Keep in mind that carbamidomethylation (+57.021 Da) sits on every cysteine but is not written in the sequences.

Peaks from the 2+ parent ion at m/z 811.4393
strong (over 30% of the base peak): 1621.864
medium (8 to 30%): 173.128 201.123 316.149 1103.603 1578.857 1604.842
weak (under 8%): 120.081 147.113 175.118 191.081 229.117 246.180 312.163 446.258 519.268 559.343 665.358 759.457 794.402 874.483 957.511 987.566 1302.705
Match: [Carbamyl]-FTARPLVETIFER, probability 0.40; alternatively anything else, probability 0.60
Assignments: y1 = 175.118 | y5 = 665.358 | y6 = 794.402 | y9 = 1103.603 | b1 = 191.081 | b4 = 519.268 | b8 = 957.511 | parent = 1621.864 | immonium F = 120.081

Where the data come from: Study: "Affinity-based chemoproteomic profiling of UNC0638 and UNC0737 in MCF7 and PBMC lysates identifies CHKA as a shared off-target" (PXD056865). The sample material stems from Homo sapiens. Conditions of this sample: strain: peripheral blood mononuclear cells; material: whole cell lysate; extract: affinity pull-down on immobilised UNC0965 (biotinylated UNC0638). The protein sample was treated with trypsin for digestion. Instrument = Q Exactive. Fragments with a clear isotope pattern were recalculated as singly charged ions.